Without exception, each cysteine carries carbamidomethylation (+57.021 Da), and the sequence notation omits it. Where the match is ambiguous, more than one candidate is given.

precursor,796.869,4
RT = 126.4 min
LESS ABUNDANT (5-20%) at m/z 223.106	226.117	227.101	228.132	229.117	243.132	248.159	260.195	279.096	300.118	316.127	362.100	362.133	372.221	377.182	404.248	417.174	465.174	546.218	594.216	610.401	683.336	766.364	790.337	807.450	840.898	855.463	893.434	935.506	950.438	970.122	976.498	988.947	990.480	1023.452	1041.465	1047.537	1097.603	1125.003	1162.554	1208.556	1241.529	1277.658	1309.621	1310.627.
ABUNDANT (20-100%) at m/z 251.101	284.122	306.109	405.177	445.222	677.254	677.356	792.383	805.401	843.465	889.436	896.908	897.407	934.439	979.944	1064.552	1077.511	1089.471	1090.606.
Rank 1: DYWETLKPASGRPMCPSMSTPDSWGVTK
Match probability: 90%
Lower-ranked matches: none found
Modifications: only the fixed ones | Chemical formula: C139H210N36O44S3 | Calculated monoisotopic mass: 3183.4464 Da | Bonds covered: 13 of 27 | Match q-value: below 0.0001
Annotated peaks:
- y(2), 248.159
- a(2), 251.101
- b(2), 279.096
- int(PDS), 300.118
- int(SMS), 306.109
- int(WE), 316.127
- y(4), 404.248
- int(WET), 417.174
- y(8)^2, 445.222
- b(3), 465.174
- b(4), 594.216
- b(5)-18, 677.254
- y(6), 677.356
- b(6)-18, 790.337
- y(7), 792.383
- y(8), 889.436
- b(15)^2, 896.908
- b(15)^2+i, 897.407
- b(17)-18^2, 979.944
- b(17)^2, 988.947
- y(9), 990.480
- y(10), 1077.511
- b(19)-17^2, 1089.471
- y(21)^2, 1125.003
- y(11), 1208.556

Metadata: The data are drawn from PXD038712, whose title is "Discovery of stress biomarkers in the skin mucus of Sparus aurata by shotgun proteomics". Species of origin: Sparus aurata. Sample details: material: skin mucus; treatment: hypoxia. The peptides result from digestion with trypsin. Instrument for these spectra: Q Exactive.